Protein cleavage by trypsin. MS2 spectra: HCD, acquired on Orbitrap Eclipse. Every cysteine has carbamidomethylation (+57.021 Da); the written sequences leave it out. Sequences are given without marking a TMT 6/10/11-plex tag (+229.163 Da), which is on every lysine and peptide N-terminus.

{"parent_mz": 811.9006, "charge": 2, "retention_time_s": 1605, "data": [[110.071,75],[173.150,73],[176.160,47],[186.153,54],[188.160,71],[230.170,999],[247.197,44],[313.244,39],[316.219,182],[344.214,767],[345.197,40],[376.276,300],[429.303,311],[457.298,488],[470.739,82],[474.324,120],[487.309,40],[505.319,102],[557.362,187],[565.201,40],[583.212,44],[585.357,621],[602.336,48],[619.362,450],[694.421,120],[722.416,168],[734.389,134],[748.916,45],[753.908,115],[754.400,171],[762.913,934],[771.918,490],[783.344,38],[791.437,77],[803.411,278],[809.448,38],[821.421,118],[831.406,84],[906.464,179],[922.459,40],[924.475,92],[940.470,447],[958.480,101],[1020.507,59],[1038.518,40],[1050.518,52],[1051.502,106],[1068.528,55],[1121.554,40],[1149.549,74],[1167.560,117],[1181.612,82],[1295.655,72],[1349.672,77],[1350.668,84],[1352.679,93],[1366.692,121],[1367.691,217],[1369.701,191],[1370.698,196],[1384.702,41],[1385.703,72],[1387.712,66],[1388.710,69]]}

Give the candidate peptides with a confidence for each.
NLQHS[+79.9663]DNEK
Posterior probability: 99%

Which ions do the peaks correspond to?
  110.071 imm(H)
  230.170 intact tag
  316.219 a1
  344.214 b1
  376.276 y1
  429.303 a2
  457.298 b2
  470.739 y6-H3PO4++
  487.309 y2-H2O
  505.319 y2
  557.362 a3
  585.357 b3
  602.336 y3-NH3
  619.362 y3
  694.421 a4
  722.416 b4
  734.389 y4
  762.913 precursor-H3PO4++
  791.437 b5-H3PO4
  803.411 y5-H3PO4
  906.464 b6-H3PO4
  940.470 y6-H3PO4
  1020.507 b7-H3PO4
  1068.528 y7-H3PO4
  1149.549 b8-H3PO4
  1181.612 y8-H3PO4